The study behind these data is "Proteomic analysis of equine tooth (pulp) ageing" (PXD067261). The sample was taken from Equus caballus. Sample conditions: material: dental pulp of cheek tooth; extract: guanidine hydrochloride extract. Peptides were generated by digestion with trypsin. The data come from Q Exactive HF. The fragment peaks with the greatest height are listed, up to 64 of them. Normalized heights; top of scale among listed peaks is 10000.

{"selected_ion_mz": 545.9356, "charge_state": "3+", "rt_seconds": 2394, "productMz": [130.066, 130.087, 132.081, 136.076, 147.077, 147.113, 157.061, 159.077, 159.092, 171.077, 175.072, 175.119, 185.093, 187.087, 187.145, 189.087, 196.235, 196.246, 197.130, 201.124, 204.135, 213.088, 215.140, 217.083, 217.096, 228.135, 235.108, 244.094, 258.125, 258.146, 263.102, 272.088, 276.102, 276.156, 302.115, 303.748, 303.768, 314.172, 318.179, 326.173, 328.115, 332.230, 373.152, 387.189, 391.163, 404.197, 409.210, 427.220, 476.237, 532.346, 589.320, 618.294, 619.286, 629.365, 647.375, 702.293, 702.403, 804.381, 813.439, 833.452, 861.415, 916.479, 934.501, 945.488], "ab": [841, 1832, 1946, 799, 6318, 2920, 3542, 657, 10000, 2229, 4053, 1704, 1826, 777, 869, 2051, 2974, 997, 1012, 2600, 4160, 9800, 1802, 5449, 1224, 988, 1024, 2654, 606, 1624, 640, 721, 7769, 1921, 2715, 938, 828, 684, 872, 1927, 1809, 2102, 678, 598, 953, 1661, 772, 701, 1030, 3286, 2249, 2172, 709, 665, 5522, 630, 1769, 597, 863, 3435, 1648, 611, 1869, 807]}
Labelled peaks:
- 147.113: y1
- 204.135: y2
- 332.230: y3
- 532.346: y5
- 647.375: y6
- 833.452: y7
- 934.501: y8
- 175.072: b2
- 702.293: b7
- 130.087: y1-NH3
- 629.365: y6-H2O
- 157.061: b2-H2O
- 244.094: b3-H2O
- 147.077: a2
- 326.173: int PDL
- 328.115: int DPD
- 427.220: int PDLT
- 159.092: Imm-W
Peptide: SSSDPDLTWN[Deamidated]SLKGK
Chance of being right: 0.99
Elemental formula: C70H110N18O27; Monoisotopic mass: 1634.7788 Da; Intensity explained: 42%; Bond coverage: 8 of 14; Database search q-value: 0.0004